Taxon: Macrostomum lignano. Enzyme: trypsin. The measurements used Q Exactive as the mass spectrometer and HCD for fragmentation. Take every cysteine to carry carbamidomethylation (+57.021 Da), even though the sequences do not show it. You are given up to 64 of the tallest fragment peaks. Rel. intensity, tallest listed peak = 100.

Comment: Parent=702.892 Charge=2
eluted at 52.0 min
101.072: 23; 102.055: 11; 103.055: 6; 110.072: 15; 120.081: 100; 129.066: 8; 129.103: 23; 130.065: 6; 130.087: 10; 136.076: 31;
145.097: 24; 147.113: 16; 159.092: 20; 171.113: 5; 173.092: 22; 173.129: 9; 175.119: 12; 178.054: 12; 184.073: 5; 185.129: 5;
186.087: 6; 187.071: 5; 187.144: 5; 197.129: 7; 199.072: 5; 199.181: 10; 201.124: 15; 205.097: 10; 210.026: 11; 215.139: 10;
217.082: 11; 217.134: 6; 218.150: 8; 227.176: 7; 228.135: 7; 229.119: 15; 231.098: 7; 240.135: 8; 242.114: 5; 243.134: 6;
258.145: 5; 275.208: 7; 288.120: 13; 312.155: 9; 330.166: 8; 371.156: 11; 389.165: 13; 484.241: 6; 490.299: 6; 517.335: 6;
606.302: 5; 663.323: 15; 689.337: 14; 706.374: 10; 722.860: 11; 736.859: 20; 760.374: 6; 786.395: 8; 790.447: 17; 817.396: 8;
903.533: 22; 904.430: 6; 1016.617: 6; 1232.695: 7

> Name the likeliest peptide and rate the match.
1. TADTIISWLEKK (confidence 0.99)

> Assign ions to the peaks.
102.055: imm E
129.103: y1-H2O
130.087: y1-NH3
145.097: a2
147.113: y1
159.092: imm W
173.092: b2
275.208: y2
288.120: b3
312.155: int. DTI-H2O
330.166: int. DTI
371.156: b4-H2O
389.165: b4
484.241: b5-H2O
517.335: y4
790.447: y6
903.533: y7
1016.617: y8
1232.695: y10

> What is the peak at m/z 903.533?
Assignment for m/z 903.533: y7, i.e. the last 7 residues (ISWLEKK), charge 1+.

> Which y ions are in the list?
y1, y2, y4, y6, y7, y8 and y10.